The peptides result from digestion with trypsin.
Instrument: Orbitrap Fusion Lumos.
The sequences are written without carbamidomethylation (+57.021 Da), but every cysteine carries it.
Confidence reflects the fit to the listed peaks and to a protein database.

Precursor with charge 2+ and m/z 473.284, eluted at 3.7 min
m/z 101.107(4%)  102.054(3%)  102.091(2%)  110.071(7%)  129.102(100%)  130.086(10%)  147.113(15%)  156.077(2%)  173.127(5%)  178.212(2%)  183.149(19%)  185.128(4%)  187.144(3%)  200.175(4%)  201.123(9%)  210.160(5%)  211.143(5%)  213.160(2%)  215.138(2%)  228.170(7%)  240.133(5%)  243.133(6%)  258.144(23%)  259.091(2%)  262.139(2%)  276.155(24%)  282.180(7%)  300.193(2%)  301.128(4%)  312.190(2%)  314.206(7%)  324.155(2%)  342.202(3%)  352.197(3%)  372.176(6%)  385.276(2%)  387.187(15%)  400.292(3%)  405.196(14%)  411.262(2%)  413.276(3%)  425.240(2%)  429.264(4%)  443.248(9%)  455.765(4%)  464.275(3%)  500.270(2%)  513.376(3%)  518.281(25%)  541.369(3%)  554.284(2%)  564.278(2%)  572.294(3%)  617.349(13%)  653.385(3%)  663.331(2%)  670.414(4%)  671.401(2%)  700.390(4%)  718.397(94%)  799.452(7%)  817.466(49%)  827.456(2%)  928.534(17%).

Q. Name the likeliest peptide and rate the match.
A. {"KVTVLEEK": "secure, 99%"}

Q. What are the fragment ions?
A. y1 (147.113) | y2 (276.155) | y3 (405.196) | y4 (518.281) | y5 (617.349) | y6 (718.397) | y7 (817.466) | b2 (228.170) | b5 (541.369) | b6 (670.414) | b7 (799.452) | y1-18 (129.102) | y1-17 (130.086) | y2-18 (258.144) | y3-18 (387.187) | y4-18 (500.270) | y6-18 (700.390) | b2-18 (210.160) | b2-17 (211.143) | b3-17 (312.190) | b4-17 (411.262) | b6-17 (653.385) | a1 (101.107) | a2 (200.175) | a5 (513.376) | prec-18^2 (464.275) | internal VT-28 (173.127) | internal VT (201.123) | internal VL (213.160) | internal LE-28 (215.138) | internal LE (243.133) | internal EE (259.091) | internal VTV-18 (282.180) | internal VTV (300.193) | internal TVL (314.206) | internal VLE (342.202) | internal LEE (372.176) | internal VTVL (413.276) | internal TVLE (443.248) | imm E (102.054)

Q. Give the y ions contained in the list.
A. y1, y2, y3, y4, y5, y6 and y7.